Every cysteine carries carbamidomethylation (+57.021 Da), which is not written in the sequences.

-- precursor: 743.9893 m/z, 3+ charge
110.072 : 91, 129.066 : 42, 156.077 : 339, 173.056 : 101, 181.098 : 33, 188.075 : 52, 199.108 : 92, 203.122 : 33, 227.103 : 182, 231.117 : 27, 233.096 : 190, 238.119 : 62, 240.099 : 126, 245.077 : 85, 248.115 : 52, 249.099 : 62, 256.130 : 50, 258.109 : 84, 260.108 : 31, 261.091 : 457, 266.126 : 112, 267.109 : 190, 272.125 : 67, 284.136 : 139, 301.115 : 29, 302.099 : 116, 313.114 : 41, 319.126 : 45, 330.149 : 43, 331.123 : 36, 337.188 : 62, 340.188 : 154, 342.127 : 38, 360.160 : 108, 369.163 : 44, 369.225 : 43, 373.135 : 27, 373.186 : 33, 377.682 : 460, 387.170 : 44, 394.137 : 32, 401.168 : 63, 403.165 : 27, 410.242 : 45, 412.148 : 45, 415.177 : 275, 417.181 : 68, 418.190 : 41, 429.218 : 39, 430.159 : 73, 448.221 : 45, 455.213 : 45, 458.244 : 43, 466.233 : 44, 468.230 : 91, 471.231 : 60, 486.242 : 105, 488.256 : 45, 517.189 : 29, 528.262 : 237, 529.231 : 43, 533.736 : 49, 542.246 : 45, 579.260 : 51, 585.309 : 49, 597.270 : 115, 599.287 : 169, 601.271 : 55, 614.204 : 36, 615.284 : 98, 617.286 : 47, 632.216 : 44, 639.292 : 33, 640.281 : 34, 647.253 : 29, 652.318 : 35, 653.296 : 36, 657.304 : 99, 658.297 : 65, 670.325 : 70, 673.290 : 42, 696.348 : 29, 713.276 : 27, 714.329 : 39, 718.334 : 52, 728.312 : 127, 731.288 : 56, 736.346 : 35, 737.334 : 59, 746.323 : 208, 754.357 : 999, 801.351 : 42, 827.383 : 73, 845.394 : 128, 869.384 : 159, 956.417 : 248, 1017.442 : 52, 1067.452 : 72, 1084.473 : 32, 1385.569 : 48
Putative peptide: MEVGPTMVGDEQSDPELMQH (prob. 99%)
Modifications: none | Calculated monoisotopic mass: 2228.9388 Da | Error: +3.3 ppm | Explained intensity: 80% | Protein: GTP cyclohydrolase 1 feedback regulatory protein (GCHFR, P30047) | Location: 12-31 | Residues the ladder does not order: M1-E2, P5-T6, G9-D10
Annotated peaks:
- y6, 754.357
- y6++, 377.682
- b2, 261.091
- y1, 156.077
- y3, 415.177
- y8, 956.417
- y4, 528.262
- b7, 746.323
- a2, 233.096
- y2-NH3, 267.109
- internal PE, 227.103
- internal PELMQ, 599.287
- y7, 869.384
- internal PEL, 340.188
- y2, 284.136
- b8, 845.394
- b7-H2O, 728.312
- internal EQ-H2O, 240.099
- internal GDE, 302.099
- b6-H2O, 597.270
- y2-H2O, 266.126
- b3, 360.160
- internal PTMVG, 486.242
- internal GD, 173.056
- y5, 657.304
- b6, 615.284
- internal PT, 199.108
- imm H, 110.072
- internal DE, 245.077
- internal EQ, 258.109
- internal GDEQ, 430.159
- b8-H2O, 827.383
- y9-NH3, 1067.452
- b4, 417.181
- internal VGD, 272.125
- internal VGDE, 401.168
- internal GPT-H2O, 238.119
- internal PELM, 471.231
- y6-NH3, 737.334
- internal PTMVGD, 601.271
- b10, 1017.442
- internal GPT, 256.130
- y9-H2O++, 533.736
- y12, 1385.569
- internal DPEL, 455.213
- internal GPTM, 387.170
- internal PTM, 330.149
- internal QSD-H2O, 313.114
- internal PTMV, 429.218
- internal QSD, 331.123
- y6-H2O, 736.346
- y5-NH3, 640.281
- y5-H2O, 639.292
- internal MV-CO, 203.122
- internal PT-H2O, 181.098
- y9, 1084.473
- internal MQ, 260.108
- internal MVGD, 403.165
- internal DEQ, 373.135
- internal MV, 231.117

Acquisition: In terms of species, the sample is from Homo sapiens. Dissociation method: HCD.